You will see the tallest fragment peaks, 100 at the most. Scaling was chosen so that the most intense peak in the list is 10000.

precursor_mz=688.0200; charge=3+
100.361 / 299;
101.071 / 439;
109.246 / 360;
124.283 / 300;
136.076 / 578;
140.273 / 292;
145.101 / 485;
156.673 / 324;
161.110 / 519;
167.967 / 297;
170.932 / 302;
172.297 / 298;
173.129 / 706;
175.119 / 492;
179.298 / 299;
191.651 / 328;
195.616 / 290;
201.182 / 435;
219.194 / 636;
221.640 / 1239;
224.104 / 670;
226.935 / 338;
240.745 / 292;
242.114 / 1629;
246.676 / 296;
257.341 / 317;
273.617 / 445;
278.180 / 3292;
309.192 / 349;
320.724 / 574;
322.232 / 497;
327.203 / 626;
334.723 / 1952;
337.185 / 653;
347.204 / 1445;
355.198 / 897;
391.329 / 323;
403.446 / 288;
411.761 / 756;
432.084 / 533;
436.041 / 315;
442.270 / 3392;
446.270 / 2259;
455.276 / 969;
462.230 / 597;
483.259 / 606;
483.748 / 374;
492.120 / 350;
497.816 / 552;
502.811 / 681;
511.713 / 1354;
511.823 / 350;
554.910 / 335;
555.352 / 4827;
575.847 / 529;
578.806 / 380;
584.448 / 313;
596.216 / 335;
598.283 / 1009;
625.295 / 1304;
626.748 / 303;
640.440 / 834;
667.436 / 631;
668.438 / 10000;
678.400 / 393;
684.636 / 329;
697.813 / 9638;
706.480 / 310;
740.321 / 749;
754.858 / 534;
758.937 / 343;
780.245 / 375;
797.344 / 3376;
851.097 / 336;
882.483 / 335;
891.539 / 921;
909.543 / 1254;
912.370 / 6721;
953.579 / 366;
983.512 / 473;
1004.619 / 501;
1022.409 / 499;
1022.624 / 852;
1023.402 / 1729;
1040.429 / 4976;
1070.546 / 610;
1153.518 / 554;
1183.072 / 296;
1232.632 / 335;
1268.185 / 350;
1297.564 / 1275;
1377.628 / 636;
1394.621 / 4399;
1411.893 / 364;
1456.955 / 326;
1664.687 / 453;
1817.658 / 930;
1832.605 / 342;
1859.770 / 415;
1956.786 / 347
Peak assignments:
101.071 → immonium Q
136.076 → immonium Y
175.119 → y1
221.640 → b1^2
224.104 → internal PGS-H2O
242.114 → internal PGS
278.180 → b2^2
334.723 → b3^2
347.204 → y3
355.198 → internal IPGS
411.761 → b5^2
442.270 → b1
446.270 → b6-H2O^2
455.276 → b6^2
462.230 → y4
483.259 → internal PGSIQ
502.811 → b7-H2O^2
511.713 → y9-H2O^2
511.823 → b7^2
555.352 → b2
575.847 → b8^2
598.283 → internal PGSIQD
625.295 → y5
640.440 → a3
668.438 → b3
697.813 → y13^2
740.321 → y6
797.344 → y7
891.539 → b6-H2O
909.543 → b6
912.370 → y8
1004.619 → b7-H2O
1022.409 → y9-H2O
1022.624 → b7
1023.402 → y9-NH3
1040.429 → y9
1153.518 → y10
1297.564 → y12
1394.621 → y13
Suggested sequence: [iTRAQ8plex]-HIIPGSIQDGDYDTAR
Chance of being right: 99%
Molecular formula: C82[13C]7H140N25[15N]O30
Calculated monoisotopic mass: 2061.0434 Da
Precursor neutral mass: 2061.038 Da
Residues whose order the peaks leave open: T14-A15

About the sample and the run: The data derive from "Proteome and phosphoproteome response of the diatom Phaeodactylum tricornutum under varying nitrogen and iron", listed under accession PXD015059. Organism(s): Phaeodactylum tricornutum. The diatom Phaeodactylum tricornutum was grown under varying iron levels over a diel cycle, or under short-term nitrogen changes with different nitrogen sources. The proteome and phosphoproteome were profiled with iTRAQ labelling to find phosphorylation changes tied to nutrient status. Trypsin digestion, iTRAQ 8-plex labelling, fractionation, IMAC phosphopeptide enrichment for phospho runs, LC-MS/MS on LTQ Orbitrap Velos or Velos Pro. Sample conditions: material: cells; fraction: fraction 4. Analysis was carried out on LTQ Orbitrap Velos.